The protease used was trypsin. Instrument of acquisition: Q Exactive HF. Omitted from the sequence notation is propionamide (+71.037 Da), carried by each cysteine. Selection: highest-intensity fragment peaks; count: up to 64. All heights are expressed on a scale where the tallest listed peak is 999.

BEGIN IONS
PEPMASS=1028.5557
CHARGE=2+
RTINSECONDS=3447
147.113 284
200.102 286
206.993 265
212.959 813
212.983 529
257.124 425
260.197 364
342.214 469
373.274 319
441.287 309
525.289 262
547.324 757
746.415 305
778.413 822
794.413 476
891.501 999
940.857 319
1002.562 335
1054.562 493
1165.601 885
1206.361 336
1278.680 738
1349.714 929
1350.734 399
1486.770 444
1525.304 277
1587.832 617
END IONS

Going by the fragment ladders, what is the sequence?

The precursor's neutral mass is 2055.097 Da, given m/z 1028.5557 and charge 2+.

y ladder, starting at 19.018 for water plus a proton, read from the C-terminus:
y1 147.113: +128.095 = K
y2 260.197: +113.084 = L/I
y3 373.274: +113.077 = L/I
y4 547.324: +174.050 = C(+71.04)
y6 746.415: +199.091 = a gap that fits A + Q (order open)
y? 1165.601: +419.186 = a gap of unknown composition
y? 1278.680: +113.079 = L/I
y? 1349.714: +71.034 = A
y? 1486.770: +137.056 = H
y? 1587.832: +101.062 = T
The gap from the last y ion to the whole peptide (MH+) is 468.27, which corresponds to a gap of unknown composition

b series read N-terminus first; origin at a proton (1.007):
b2 200.102: +199.095 = a gap that fits A + Q (order open)
b3 257.124: +57.022 = G
b? 778.413: +521.289 = a gap of unknown composition
b? 891.501: +113.088 = L/I
b? 1054.562: +163.061 = Y

Given the precursor mass, the b ion at 257.124 and the y ion at 1587.832 break bonds that are 212.16 apart: a gap that fits L/I + V (order open)
Given the precursor mass, the b ion at 1054.562 and the y ion at 746.415 break bonds that are 256.13 apart: a gap that fits K + Q, or Q + Q (order open)

Combined: <199.095>G<212.16>THALY<256.13><199.091>CLLK. These steps give only the mass of each gap. Any L could be I.

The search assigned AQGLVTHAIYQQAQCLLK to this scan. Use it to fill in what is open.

AQ weighs 199.096, for the gap of 199.095.
LV weighs 212.152, for the gap of 212.16.
QQ weighs 256.117, for the gap of 256.13.
AQ weighs 199.096, for the gap of 199.091.
Its calculated mass is 2055.094 Da, and the precursor gives 2055.097.

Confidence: firm
Fragment matches: 147.11 [y1], 200.10 [b2], 257.12 [b3], 260.20 [y2], 373.27 [y3], 547.32 [y4], 746.42 [y6], 778.41 [b8], 794.41 [y13++], 891.50 [b9], 1054.56 [b10], 1165.60 [y9], 1278.68 [y10], 1349.71 [y11], 1486.77 [y12], 1587.83 [y13]